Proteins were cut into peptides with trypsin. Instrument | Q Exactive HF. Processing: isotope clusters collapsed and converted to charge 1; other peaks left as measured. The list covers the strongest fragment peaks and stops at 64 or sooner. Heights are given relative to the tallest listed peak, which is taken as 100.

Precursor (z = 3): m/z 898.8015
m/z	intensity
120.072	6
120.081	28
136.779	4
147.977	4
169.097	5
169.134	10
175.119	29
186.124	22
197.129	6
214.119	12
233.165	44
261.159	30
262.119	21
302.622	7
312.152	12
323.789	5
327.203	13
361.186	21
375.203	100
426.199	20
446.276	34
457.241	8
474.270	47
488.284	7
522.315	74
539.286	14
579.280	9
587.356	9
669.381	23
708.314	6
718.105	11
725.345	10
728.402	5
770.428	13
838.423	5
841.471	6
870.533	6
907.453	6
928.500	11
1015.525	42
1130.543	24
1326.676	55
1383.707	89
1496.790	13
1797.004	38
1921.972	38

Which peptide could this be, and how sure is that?
IFNVLGEPVDNLGPVDSSATFPIHR
Match probability: 99%
Competing matches: none close

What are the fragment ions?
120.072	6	n/a
120.081	28	imm(F)
136.779	4	n/a
147.977	4	n/a
169.097	5	n/a
169.134	10	int(PV-CO)
175.119	29	y1
186.124	22	int(NV-CO)
197.129	6	int(PV)
214.119	12	int(NV)
233.165	44	a2
261.159	30	b2
262.119	21	int(FN)
302.622	7	n/a
312.152	12	n/a
323.789	5	n/a
327.203	13	int(NVL)
361.186	21	int(FNV)
375.203	100	b3
426.199	20	int(PVDN)
446.276	34	a4
457.241	8	b4-NH3
474.270	47	b4
488.284	7	n/a
522.315	74	y4
539.286	14	int(PVDNL)
579.280	9	n/a
587.356	9	b5
669.381	23	y5
708.314	6	n/a
718.105	11	n/a
725.345	10	n/a
728.402	5	n/a
770.428	13	y6
838.423	5	n/a
841.471	6	y7
870.533	6	n/a
907.453	6	n/a
928.500	11	y8
1015.525	42	y9
1130.543	24	y10
1326.676	55	y12
1383.707	89	y13
1496.790	13	y14
1797.004	38	n/a
1921.972	38	y18

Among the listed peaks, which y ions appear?
y1, y4, y5, y6, y7, y8, y9, y10, y12, y13, y14 and y18.

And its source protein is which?
ATP synthase subunit beta, chloroplastic (atpB, B3TN58), residues 110 to 134; it is shared, with other genes numbering 4.

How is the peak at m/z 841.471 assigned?
The signal at m/z 841.471 is annotated y7: the last 7 residues (ATFPIHR), charge 1+.